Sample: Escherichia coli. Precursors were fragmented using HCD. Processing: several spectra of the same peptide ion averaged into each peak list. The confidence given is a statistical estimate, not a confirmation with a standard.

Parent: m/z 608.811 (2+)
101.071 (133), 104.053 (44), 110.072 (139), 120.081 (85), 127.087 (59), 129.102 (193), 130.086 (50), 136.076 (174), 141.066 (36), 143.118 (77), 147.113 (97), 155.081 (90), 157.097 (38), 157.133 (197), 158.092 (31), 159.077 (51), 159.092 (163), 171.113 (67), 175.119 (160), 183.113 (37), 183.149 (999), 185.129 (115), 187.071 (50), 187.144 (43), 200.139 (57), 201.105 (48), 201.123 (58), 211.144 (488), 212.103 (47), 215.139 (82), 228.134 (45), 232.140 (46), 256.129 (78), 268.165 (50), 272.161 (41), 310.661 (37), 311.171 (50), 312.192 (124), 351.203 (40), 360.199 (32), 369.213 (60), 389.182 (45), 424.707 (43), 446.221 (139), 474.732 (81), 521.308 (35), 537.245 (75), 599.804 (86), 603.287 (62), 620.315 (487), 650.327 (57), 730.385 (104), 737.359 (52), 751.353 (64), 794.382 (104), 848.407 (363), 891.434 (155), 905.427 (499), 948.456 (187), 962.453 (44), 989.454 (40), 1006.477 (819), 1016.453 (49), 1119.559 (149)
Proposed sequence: PLTGPMPYQGR
Match confidence: secure, 99%
Mods: none; Chemical formula: C54H85N15O15S; Theoretical neutral mass: 1215.6070 Da; Cleavages seen: 9 of 10; From protein: Succinate--CoA ligase [ADP-forming] subunit beta (sucC, P0A836); Organism: Escherichia coli; Order not fixed by the main ion series: P7-Y8
Ions assigned:
  175.12 y1
  232.14 y2
  360.20 y3
  620.32 y5
  310.66 y5^2
  751.35 y6
  848.41 y7
  424.71 y7^2
  905.43 y8
  1006.48 y9
  1119.56 y10
  211.14 b2
  312.19 b3
  369.21 b4
  158.09 y1-NH3
  603.29 y5-NH3
  989.45 y9-NH3
  351.20 b4-H2O
  183.15 a2
  599.80 p-H2O^2
  127.09 internal-GP-CO
  141.07 internal-TG-H2O
  155.08 internal-GP
  159.08 internal-TG
  187.14 internal-LT-CO
  215.14 internal-LT
  256.13 internal-TGP
  272.16 internal-LTG
  389.18 internal-PYQ
  101.07 immonium Q
  104.05 immonium M
  136.08 immonium Y